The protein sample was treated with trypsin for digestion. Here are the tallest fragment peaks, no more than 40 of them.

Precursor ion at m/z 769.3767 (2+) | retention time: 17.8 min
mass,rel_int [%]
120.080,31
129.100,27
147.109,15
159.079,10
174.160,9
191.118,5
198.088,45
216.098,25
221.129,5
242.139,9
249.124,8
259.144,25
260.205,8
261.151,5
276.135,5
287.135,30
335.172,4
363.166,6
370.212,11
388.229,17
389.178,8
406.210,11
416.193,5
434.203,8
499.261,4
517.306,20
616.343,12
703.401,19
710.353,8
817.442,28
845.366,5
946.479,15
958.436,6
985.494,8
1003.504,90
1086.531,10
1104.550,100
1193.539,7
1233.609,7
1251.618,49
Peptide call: ASGAFTGENSVEQIK
Confidence in the match: 99%
Modified residues: none | Formula: C65H104N18O25 | Matched intensity: 74% | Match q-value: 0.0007
Assigned peaks: y4 at 517.306; y6 at 703.401; y7 at 817.442; y8 at 946.479; y9 at 1003.504; y10 at 1104.550; y11 at 1251.618; b2 at 159.079; b3 at 216.098; b4 at 287.135; b5 at 434.203; y9-H2O at 985.494; y10-H2O at 1086.531; y11-H2O at 1233.609; b3-H2O at 198.088; b5-H2O at 416.193; a5 at 406.210; int FT-CO at 221.129; int FT at 249.124; int GAF at 276.135; int SGAF at 363.166; Imm-F at 120.080